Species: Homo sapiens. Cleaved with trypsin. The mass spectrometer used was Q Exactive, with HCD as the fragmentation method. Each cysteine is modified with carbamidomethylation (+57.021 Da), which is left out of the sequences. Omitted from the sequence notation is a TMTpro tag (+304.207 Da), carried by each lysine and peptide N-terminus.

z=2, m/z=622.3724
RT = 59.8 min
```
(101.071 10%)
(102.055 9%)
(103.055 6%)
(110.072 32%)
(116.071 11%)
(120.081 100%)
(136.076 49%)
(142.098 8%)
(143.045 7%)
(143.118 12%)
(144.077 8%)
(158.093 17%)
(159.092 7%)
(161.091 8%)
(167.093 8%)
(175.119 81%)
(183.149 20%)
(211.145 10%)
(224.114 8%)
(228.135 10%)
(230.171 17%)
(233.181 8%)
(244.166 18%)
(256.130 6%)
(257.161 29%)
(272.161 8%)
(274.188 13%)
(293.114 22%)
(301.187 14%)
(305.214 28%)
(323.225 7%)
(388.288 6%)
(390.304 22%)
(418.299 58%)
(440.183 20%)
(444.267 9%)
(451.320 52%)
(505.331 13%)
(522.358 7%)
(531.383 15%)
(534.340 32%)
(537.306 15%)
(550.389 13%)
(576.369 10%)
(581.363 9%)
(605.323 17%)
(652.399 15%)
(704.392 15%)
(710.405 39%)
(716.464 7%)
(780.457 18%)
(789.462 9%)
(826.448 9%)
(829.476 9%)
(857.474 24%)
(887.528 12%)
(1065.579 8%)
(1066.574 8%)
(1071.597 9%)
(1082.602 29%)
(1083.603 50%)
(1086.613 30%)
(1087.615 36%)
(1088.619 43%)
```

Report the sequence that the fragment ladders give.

For the precursor at m/z 622.3724 in charge state 2+, the neutral mass is 1242.730 Da.

y-ion ladder, read starting at the C-terminus, from H2O plus a proton (19.018):
y1 175.119: +156.101 = R
y2 274.188: +99.069 = V
y4 534.340: +260.152 = a gap (could be F + L/I, in either order)
y6 826.448: +292.108 = a gap (could be E + Y, in either order)
Last y ion to MH+: 417.29 = L/I with the terminal +304.21

The b ladder begins at 1.007 (a proton) and is read from the N-terminus:
b1 418.299: +417.292 = L/I with the terminal +304.21
b2 581.363: +163.064 = Y
b3 710.405: +129.042 = E
b4 857.474: +147.069 = F
Delta mass, final b ion to full peptide (MH+ minus water): 368.25 = unidentified residues

Given the precursor mass, the b ion at 857.474 and the y ion at 274.188 break bonds that are 113.08 apart: L/I

For the matched peptide, LYEFIVR, the calculated mass is 1242.730 Da. The mass differences alone cannot distinguish L from I.

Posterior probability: 99%
What each peak is: 102.055 [E immonium], 120.081 [F immonium], 136.076 [Y immonium], 158.093 [y1-NH3], 175.119 [y1], 257.161 [y2-NH3], 274.188 [y2], 305.214 [whole tag], 390.304 [a1], 418.299 [b1], 440.183 [YEF internal], 534.340 [y4], 581.363 [b2], 710.405 [b3], 826.448 [y6], 829.476 [a4], 857.474 [b4]